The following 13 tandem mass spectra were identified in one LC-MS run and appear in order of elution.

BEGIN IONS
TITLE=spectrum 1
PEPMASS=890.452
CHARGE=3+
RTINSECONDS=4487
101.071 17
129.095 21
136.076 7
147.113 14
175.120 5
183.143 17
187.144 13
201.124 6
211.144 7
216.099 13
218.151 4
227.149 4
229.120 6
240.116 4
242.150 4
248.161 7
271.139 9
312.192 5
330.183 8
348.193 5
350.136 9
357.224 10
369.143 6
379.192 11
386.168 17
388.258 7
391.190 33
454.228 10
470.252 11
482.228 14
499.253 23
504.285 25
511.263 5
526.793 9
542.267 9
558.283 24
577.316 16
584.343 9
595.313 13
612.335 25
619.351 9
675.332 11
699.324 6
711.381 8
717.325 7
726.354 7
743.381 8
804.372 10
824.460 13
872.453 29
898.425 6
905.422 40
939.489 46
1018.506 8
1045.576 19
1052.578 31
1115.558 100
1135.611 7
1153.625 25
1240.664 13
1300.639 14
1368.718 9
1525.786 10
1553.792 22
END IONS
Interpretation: VTRPQELDLTSQGQPITEEEQAAK selected as M+1
Certainty: 99%
Protein match: Ras association (RalGDS/AF-6) and pleckstrin homology domains 1 (RAPH1, A0A8V0ZLF5)
Protein's organism: Gallus gallus
Order not fixed by the main ion series: V1-T2, P4-E6, G13-Q14, E19-A22
Assignments: {"101.071": "Q immonium", "147.113": "y1", "201.124": "b2", "211.144": "internal PI", "216.099": "internal SQ", "218.151": "y2", "229.120": "internal LD", "271.139": "internal QAA", "312.192": "internal PIT", "357.224": "b3", "470.252": "b8²⁺", "511.263": "internal RPQE", "526.793": "b9²⁺", "558.283": "y10²⁺", "577.316": "b10²⁺", "675.332": "y6", "699.324": "internal PITEEE", "711.381": "b6", "804.372": "y7", "824.460": "b7", "905.422": "y8", "939.489": "b8", "1018.506": "y9", "1052.578": "b9", "1115.558": "y10", "1135.611": "b10-H2O", "1153.625": "b10", "1240.664": "b11", "1300.639": "y12", "1368.718": "b12", "1553.792": "b14"}

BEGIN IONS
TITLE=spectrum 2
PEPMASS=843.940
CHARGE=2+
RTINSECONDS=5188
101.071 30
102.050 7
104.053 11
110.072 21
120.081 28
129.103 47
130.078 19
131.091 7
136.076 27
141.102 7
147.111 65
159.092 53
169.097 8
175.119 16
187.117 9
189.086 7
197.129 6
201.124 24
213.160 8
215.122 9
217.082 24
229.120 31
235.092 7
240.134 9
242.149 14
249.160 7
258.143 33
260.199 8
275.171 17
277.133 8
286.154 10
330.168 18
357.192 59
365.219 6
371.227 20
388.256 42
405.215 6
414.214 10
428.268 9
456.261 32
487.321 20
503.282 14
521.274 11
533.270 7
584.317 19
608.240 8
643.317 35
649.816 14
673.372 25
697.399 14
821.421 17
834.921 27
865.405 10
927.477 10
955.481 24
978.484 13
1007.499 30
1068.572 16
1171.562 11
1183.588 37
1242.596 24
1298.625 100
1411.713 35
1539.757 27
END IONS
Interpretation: VEVERDNLLDDLQK selected as M+1
Certainty: 99%
Order not fixed by the main ion series: V1-E2, V3-L8
Assignments: {"101.071": "Q immonium", "129.103": "y1-H2O", "147.111": "y1", "201.124": "a2", "229.120": "b2", "258.143": "y2-NH3", "275.171": "y2", "371.227": "y3-NH3", "388.256": "y3", "503.282": "y4", "649.816": "b11²⁺", "834.921": "p-NH3²⁺", "955.481": "b8", "1068.572": "b9", "1183.588": "b10", "1298.625": "b11", "1411.713": "b12", "1539.757": "b13"}

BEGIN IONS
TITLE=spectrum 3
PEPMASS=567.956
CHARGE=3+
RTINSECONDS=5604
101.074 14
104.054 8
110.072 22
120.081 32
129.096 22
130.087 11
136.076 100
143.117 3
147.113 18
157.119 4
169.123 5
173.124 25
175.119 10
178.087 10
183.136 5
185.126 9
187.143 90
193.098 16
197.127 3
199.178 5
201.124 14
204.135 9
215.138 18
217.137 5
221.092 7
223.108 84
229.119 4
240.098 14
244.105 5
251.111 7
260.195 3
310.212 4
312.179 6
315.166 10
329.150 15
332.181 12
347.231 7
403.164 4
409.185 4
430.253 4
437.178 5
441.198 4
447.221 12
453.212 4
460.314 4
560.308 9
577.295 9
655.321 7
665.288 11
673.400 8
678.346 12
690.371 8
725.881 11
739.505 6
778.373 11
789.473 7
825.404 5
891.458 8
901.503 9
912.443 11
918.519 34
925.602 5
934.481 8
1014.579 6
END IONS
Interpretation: SYPDSHLDILIDQGK selected as M+1
Certainty: 95%
Protein match: S-formylglutathione hydrolase (ESD, A0A8V0XAV4)
Protein's organism: Gallus gallus
Order not fixed by the main ion series: S1-Y2, P3-H6, D8-I9, D12-Q13
Assignments: {"110.072": "H immonium", "130.087": "y1-NH3", "136.076": "Y immonium", "147.113": "y1", "204.135": "y2", "223.108": "a2", "315.166": "y3-NH3", "437.178": "internal PDSH", "447.221": "y4", "453.212": "internal DSHL", "560.308": "y5", "665.288": "internal PDSHLD", "673.400": "y6", "725.881": "y13²⁺", "901.503": "y8", "1014.579": "y9"}

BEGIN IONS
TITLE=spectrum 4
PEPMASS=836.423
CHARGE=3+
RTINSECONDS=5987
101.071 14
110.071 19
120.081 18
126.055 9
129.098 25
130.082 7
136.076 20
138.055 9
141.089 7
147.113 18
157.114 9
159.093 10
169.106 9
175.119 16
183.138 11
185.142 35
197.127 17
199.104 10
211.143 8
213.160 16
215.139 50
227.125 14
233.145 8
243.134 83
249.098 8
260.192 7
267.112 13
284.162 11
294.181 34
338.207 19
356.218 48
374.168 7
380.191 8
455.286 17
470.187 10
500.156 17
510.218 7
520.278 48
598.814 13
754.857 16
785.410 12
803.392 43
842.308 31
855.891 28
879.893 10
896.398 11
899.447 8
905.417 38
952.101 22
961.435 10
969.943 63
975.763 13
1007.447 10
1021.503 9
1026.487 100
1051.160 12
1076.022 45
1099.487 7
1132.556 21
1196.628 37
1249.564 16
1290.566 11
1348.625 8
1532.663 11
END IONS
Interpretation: ELLVIEVSDRPGEHEPGEPEFK selected as M+1
Certainty: 99%
Protein match: Carboxypeptidase E (CPE, R4GFJ0)
Protein's organism: Gallus gallus
Order not fixed by the main ion series: E1-L2, S8-D9, R10-E15, P16-E18, P19-E20
Assignments: {"110.071": "H immonium", "120.081": "F immonium", "147.113": "y1", "213.160": "internal LV", "215.139": "a2", "243.134": "b2", "294.181": "y2", "338.207": "b3-H2O", "356.218": "b3", "374.168": "internal PEF", "455.286": "b4", "510.218": "internal PGEPE", "520.278": "y4", "754.857": "y13²⁺", "803.392": "y7", "855.891": "y15²⁺", "905.417": "y16²⁺", "961.435": "y17-NH3²⁺", "969.943": "y17²⁺", "1026.487": "y18²⁺", "1076.022": "y19²⁺", "1132.556": "y20²⁺"}

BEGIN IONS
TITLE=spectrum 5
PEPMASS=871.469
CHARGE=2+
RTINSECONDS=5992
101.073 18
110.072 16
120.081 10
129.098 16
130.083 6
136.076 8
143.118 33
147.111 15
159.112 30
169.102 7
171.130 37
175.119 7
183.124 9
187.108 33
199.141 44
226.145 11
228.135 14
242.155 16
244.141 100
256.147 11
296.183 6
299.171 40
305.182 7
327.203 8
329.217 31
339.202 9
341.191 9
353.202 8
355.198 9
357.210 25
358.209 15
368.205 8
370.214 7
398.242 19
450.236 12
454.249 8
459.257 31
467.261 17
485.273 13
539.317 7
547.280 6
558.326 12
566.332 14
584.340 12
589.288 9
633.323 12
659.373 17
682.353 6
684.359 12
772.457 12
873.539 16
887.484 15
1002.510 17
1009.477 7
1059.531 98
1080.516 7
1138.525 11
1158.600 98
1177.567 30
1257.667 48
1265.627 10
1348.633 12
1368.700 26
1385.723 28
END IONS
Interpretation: SVGIQVVGDDLTVTNPK
Certainty: 99%
Protein match: Alpha-enolase (ENO1, P51913)
Protein's organism: Gallus gallus
Order not fixed by the main ion series: S1-V2, G3-I4, N15-P16
Assignments: {"147.111": "y1", "159.112": "a2", "187.108": "b2", "228.135": "internal QV", "299.171": "internal GIQ", "327.203": "internal QVV", "329.217": "a4", "339.202": "b4-H2O", "357.210": "b4", "358.209": "y3", "398.242": "internal VGIQ", "459.257": "y4", "467.261": "b5-H2O", "485.273": "b5", "558.326": "y5", "566.332": "b6-H2O", "584.340": "b6", "659.373": "y6", "684.359": "y13-H2O²⁺", "772.457": "y7", "887.484": "y8", "1002.510": "y9", "1059.531": "y10", "1158.600": "y11", "1257.667": "y12", "1368.700": "y13-NH3", "1385.723": "y13"}

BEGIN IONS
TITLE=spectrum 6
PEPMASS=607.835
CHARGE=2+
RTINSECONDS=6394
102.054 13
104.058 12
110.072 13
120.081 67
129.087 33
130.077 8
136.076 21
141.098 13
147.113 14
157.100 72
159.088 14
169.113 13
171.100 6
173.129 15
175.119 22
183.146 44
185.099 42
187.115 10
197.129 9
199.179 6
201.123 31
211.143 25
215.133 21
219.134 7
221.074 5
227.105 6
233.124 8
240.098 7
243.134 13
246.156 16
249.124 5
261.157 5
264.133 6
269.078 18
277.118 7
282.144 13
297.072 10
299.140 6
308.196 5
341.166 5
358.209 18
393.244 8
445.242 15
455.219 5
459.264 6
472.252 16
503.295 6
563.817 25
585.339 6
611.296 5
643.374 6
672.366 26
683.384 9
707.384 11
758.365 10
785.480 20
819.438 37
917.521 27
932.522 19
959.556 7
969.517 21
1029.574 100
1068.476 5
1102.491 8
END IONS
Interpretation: SPPLFSLPEAR selected as M+1
Certainty: 99%
Protein match: THO complex subunit 1 (THOC1, A0A1L1RME0)
Protein's organism: Gallus gallus
Order not fixed by the main ion series: P8-E9
Assignments: {"102.054": "E immonium", "120.081": "F immonium", "157.100": "a2", "175.119": "y1", "246.156": "y2", "264.133": "b3-H2O", "282.144": "b3", "308.196": "internal PPL", "445.242": "internal PLFS", "472.252": "y4", "563.817": "y10²⁺", "585.339": "y5", "672.366": "y6", "819.438": "y7", "932.522": "y8", "1029.574": "y9"}

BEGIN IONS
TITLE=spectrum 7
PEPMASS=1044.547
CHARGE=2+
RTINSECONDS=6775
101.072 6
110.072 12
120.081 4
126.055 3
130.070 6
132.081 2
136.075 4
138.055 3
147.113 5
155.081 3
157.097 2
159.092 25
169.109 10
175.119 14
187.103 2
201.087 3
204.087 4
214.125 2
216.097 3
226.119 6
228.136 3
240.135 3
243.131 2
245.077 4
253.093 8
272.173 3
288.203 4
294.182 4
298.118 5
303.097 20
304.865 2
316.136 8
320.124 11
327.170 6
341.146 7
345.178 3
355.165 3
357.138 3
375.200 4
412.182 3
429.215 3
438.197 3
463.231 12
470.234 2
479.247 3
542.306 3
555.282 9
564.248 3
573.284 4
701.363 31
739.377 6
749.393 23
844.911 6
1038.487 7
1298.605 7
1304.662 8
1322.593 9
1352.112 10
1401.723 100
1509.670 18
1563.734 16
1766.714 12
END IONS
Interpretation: TGVSVEIPPTDSSSETVILR selected as M+1
Certainty: 90%
Protein match: Vigilin (HDLBP, P81021)
Protein's organism: Gallus gallus
Order not fixed by the main ion series: T1-S4, V5-E6, P9-I18
Assignments: {"175.119": "y1", "240.135": "b3-H2O", "288.203": "y2", "327.170": "b4-H2O", "345.178": "b4", "555.282": "b6-H2O", "573.284": "b6", "701.363": "y13²⁺", "749.393": "y14-NH3²⁺", "1304.662": "y12", "1401.723": "y13"}

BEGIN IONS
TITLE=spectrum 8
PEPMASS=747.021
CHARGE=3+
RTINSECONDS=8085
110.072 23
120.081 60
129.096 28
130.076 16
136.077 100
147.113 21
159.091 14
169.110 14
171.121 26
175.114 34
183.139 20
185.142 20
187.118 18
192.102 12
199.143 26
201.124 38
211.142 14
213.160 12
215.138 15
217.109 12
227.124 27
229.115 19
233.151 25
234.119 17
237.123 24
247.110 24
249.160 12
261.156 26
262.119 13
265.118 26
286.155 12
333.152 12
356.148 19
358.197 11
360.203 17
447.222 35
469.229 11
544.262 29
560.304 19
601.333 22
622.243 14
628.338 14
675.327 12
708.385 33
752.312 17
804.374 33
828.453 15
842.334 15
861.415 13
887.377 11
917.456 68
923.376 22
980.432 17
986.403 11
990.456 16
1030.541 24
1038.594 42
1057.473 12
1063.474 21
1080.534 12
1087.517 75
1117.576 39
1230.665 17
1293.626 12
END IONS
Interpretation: NFASSDVSDILPEEIEEDVK selected as M+3
Certainty: 90%
Protein match: Nucleolar protein 58 (NOP58, A0A8V1A6A3)
Protein's organism: Gallus gallus
Order not fixed by the main ion series: N1-F2, S4-D6, V7-D9, E14-V19
Assignments: {"120.081": "F immonium", "147.113": "y1", "262.119": "b2", "333.152": "b3", "544.262": "y9²⁺", "622.243": "b6", "861.415": "y7", "923.376": "b9", "990.456": "y8", "1087.517": "y9"}

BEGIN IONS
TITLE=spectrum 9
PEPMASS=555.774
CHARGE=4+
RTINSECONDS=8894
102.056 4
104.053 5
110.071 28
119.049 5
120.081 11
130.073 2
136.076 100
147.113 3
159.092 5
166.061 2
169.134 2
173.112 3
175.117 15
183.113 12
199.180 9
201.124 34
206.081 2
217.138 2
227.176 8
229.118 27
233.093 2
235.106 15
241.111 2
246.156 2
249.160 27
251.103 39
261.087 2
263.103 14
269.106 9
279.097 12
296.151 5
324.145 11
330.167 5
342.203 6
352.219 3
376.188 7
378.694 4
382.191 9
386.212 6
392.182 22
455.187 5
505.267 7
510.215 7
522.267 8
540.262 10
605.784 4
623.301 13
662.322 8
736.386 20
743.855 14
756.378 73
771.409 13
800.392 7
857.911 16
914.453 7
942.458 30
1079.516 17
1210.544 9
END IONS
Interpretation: LDYLDLYLMHWPHAFER selected as M+1
Certainty: 99%
Protein match: Aldo-keto reductase family 1 member A1 (AKR1A1, Q5ZK84)
Protein's organism: Gallus gallus
Order not fixed by the main ion series: L1-D2, A14-E16
Assignments: {"102.056": "E immonium", "104.053": "M immonium", "110.071": "H immonium", "120.081": "F immonium", "136.076": "Y immonium", "159.092": "W immonium", "175.117": "y1", "201.124": "a2", "229.118": "b2", "241.111": "internal MH-CO", "251.103": "internal DY-CO", "269.106": "internal MH", "279.097": "internal DY", "296.151": "internal HW-CO", "324.145": "internal HW", "330.167": "y5²⁺", "342.203": "internal LDL", "378.694": "y6²⁺", "382.191": "internal LMH", "392.182": "b3", "455.187": "internal MHW", "505.267": "b4", "522.267": "y4", "540.262": "y8²⁺", "605.784": "y9²⁺", "662.322": "y10²⁺", "743.855": "y11²⁺", "756.378": "y6", "800.392": "y12²⁺", "857.911": "y13²⁺", "914.453": "y14²⁺", "942.458": "y7", "1079.516": "y8"}

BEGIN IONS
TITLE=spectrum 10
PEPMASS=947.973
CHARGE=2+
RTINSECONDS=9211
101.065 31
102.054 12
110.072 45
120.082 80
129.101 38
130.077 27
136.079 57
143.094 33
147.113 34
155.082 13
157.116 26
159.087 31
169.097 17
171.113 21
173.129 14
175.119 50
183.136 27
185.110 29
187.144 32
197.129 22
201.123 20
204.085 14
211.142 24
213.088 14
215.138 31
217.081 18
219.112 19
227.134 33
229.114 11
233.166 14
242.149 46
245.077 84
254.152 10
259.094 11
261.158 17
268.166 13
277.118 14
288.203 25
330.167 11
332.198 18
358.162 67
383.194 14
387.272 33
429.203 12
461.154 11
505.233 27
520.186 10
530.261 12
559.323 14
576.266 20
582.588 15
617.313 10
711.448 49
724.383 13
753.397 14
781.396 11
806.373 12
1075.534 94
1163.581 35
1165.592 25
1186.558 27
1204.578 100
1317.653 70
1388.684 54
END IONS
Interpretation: DELFALEQSC(mmts)PQVVLR selected as M+2
Certainty: 99%
Protein match: Fascin (FSCN1, D5LPR1)
Protein's organism: Gallus gallus
Order not fixed by the main ion series: D1-E2, Q8-C10, P11-V13
Assignments: {"102.054": "E immonium", "120.082": "F immonium", "175.119": "y1", "217.081": "a2", "219.112": "internal FA", "233.166": "internal LF-CO", "245.077": "b2", "261.158": "internal LF", "288.203": "y2", "330.167": "a3", "332.198": "internal LFA", "358.162": "b3", "387.272": "y3", "505.233": "b4", "576.266": "b5", "711.448": "y6", "1075.534": "y9", "1186.558": "y10-H2O", "1204.578": "y10", "1317.653": "y11", "1388.684": "y12"}

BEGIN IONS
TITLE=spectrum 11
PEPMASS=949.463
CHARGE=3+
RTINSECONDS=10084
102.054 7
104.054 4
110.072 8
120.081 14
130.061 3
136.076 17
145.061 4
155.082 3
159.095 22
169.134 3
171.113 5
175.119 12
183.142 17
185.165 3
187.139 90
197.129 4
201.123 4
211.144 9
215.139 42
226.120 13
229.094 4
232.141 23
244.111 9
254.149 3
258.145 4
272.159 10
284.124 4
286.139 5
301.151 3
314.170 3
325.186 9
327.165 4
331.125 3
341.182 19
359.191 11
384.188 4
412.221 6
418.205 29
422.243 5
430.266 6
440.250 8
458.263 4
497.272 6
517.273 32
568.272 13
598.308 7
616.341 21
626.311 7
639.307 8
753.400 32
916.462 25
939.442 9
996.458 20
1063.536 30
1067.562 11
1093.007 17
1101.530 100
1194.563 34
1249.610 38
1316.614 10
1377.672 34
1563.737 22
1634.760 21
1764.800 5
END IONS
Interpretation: TLGSVGEPINNEAWQWFYHVVGEGR selected as M+1
Certainty: 99%
Protein match: Acetyl-coenzyme A synthetase (ACSS1A, F1NLR1)
Protein's organism: Gallus gallus
Order not fixed by the main ion series: T1-L2, G6-E7, P8-I9, N11-A13, G22-E23
Assignments: {"102.054": "E immonium", "110.072": "H immonium", "120.081": "F immonium", "136.076": "Y immonium", "145.061": "internal GS", "171.113": "internal LG", "175.119": "y1", "197.129": "b2-H2O", "211.144": "internal PI", "215.139": "b2", "229.094": "internal NN", "232.141": "y2", "254.149": "b3-H2O", "258.145": "internal LGS", "272.159": "b3", "284.124": "internal GEP", "286.139": "internal VGE", "301.151": "internal GSVG", "325.186": "internal PIN", "341.182": "b4-H2O", "359.191": "b4", "418.205": "y4", "430.266": "a5", "440.250": "b5-H2O", "458.263": "b5", "497.272": "b6-H2O", "517.273": "y5", "568.272": "internal PINNE", "616.341": "y6", "626.311": "b7-H2O", "639.307": "internal PINNEA", "753.400": "y7", "916.462": "y8", "939.442": "y15²⁺", "996.458": "y16²⁺", "1063.536": "y9", "1093.007": "y18-NH3²⁺", "1101.530": "y18²⁺", "1194.563": "y20²⁺", "1249.610": "y10", "1377.672": "y11", "1563.737": "y12"}

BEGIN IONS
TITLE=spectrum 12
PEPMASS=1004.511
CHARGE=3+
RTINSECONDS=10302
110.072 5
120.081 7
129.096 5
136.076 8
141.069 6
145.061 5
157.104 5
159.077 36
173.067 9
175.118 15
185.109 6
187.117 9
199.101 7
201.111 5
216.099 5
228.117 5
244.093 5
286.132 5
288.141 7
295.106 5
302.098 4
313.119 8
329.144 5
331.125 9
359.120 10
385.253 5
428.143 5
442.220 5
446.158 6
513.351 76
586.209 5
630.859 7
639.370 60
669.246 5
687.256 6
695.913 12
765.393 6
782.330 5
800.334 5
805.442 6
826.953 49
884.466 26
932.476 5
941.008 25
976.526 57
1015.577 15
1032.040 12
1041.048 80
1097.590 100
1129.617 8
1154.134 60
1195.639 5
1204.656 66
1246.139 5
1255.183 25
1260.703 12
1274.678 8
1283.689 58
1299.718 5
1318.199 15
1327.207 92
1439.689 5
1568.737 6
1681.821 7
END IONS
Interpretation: DGN(deam)ASGTTLLEALDC(mmts)ILPPTRPTDKPLR
Certainty: 90%
Order not fixed by the main ion series: D1-A4, C15-I16, P18-D24, P26-L27
Assignments: {"145.061": "a2", "159.077": "internal AS", "175.118": "y1", "216.099": "internal ASG", "244.093": "internal GN(deam)A", "331.125": "a4", "359.120": "b4", "385.253": "y3", "428.143": "b5-H2O", "513.351": "y4", "586.209": "b7-H2O", "630.859": "y11-NH3²⁺", "639.370": "y11²⁺", "687.256": "b8-H2O", "695.913": "y12²⁺", "826.953": "y14²⁺", "884.466": "y15²⁺", "941.008": "y16²⁺", "976.526": "y17²⁺", "1032.040": "y18-H2O²⁺", "1041.048": "y18²⁺", "1097.590": "y19²⁺", "1154.134": "y20²⁺", "1204.656": "y21²⁺", "1255.183": "y22²⁺", "1260.703": "y11-NH3", "1274.678": "y23-H2O²⁺", "1283.689": "y23²⁺", "1318.199": "y24-H2O²⁺", "1327.207": "y24²⁺"}

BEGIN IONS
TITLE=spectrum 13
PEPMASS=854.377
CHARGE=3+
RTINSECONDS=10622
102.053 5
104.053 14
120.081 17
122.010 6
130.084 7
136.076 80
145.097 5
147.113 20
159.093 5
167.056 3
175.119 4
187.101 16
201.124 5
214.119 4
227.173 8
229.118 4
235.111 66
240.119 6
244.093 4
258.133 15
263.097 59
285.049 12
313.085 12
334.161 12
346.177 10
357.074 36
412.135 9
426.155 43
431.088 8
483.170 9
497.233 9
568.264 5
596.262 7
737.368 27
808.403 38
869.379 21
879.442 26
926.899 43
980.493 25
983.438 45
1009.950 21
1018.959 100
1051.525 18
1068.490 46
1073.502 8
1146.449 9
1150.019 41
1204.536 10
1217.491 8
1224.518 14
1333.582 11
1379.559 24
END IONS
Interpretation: LC(mmts)YVALDFEQEMATAASSSSLEK and a sodium ion in place of a proton (+21.982 Da), position not fixed by the fragments
Certainty: 90%
Assignments: {"104.053": "M immonium", "120.081": "F immonium", "130.084": "y1-NH3", "136.076": "Y immonium", "147.113": "y1", "201.124": "internal SL", "229.118": "internal LD", "412.135": "internal C(mmts)YV", "426.155": "b3", "483.170": "internal C(mmts)YVA", "568.264": "a5", "596.262": "b5", "737.368": "y7", "808.403": "y8", "869.379": "y16²⁺", "879.442": "y9", "926.899": "y17²⁺", "980.493": "y10", "983.438": "y18²⁺", "1009.950": "y19-H2O²⁺", "1018.959": "y19²⁺", "1051.525": "y11", "1068.490": "y20²⁺", "1150.019": "y21²⁺", "1224.518": "y22²⁺", "1333.582": "y13", "1379.559": "b11"}

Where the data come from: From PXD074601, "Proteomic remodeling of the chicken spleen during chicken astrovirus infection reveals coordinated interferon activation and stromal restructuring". The sample was taken from Gallus gallus. Conditions of this sample: strain: specific-pathogen-free White Leghorn; material: spleen; time: 4 days post-infection. enzyme=trypsin. Spectrometer: Q Exactive.